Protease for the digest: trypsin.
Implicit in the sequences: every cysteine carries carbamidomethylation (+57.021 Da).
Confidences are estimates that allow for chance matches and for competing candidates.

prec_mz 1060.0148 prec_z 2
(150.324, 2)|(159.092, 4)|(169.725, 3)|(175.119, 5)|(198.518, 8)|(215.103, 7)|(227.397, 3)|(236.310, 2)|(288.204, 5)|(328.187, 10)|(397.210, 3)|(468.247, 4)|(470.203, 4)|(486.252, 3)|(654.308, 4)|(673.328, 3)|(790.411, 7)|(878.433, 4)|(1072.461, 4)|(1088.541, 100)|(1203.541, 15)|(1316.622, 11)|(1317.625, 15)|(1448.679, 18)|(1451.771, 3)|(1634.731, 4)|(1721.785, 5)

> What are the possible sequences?
DVLASWMLDPNSPFEELR, probability 0.99

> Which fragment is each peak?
{"175.119": "y1+", "288.204": "y2+", "790.411": "y6+", "1088.541": "y9+", "1203.541": "y10+", "1316.622": "y11+", "215.103": "b2+", "328.187": "b3+", "486.252": "b5+", "468.247": "b5-H2O+", "159.092": "immonium W", "1317.625": "y11+ isotope"}

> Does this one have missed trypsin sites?
No.

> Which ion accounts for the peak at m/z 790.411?
m/z 790.411 is identified as y6+, representing the last 6 residues (PFEELR), charge 1+.

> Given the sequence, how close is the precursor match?
The calculated m/z is 1060.0119, so the error is +2.8 ppm.